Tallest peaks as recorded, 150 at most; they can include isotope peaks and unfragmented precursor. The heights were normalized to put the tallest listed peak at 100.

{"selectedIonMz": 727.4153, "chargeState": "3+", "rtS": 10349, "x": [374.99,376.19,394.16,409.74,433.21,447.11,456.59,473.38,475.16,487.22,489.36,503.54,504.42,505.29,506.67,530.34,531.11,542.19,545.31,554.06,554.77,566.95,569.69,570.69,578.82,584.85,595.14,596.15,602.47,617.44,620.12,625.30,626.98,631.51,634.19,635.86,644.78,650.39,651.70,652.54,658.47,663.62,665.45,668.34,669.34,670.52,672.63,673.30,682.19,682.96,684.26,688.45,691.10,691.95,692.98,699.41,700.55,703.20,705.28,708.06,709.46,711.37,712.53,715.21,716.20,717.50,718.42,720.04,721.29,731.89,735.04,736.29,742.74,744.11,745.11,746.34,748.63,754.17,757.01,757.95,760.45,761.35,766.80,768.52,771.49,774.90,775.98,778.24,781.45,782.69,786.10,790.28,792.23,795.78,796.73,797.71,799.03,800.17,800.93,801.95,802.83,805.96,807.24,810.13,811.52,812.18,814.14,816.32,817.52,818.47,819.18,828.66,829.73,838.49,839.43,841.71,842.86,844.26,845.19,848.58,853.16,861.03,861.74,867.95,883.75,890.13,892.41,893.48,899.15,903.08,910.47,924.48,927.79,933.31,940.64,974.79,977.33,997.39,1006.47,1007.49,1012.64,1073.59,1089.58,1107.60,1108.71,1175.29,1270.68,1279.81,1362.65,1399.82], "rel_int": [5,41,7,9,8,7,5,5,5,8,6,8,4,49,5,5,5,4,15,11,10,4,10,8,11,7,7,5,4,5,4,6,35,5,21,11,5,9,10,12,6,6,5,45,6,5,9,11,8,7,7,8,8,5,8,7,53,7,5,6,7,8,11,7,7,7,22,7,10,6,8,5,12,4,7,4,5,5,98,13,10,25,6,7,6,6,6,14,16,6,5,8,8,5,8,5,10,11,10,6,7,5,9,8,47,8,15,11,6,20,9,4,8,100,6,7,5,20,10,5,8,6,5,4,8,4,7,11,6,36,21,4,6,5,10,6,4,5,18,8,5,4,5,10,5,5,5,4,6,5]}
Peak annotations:
ion	m/z
y1 +K(tmt)	376.19
y2 +E	505.29
y3 +Y	668.34
y4 +L	781.45
y5 +E	910.47
y6 +Y	1073.59
b6	893.48
b7 +L	1006.47
b8 +T	1107.60
b8^2	554.77
b10 +YE	1399.82
b10^2	700.55
b11^2 +L	757.01
b12^2 +Y	838.49
b13^2 +E	903.08
y7-H2O^2	578.82
b8-H2O^2	545.31
b9-H2O^2	626.98
y3+i	669.34
b7+i	1007.49
b8+i	1108.71
Shortlist:
#1 (tmt)-ELPNPLLTYELYEK(tmt), probability 0.99
Matched intensity: 37%; Backbone bonds with an ion: 8 of 13; Taxon: Homo sapiens; Precursor neutral mass: 2179.224 Da

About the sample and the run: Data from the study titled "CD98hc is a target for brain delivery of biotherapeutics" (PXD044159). Material from Homo sapiens was analysed. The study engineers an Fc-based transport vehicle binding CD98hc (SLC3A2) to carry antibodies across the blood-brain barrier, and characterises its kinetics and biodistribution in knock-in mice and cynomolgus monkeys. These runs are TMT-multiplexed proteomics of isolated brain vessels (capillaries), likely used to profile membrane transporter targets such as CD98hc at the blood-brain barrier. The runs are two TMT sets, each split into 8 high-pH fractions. Digested with trypsin. Measured on Orbitrap Fusion (CID). Fragment tolerance: 0.5 m/z.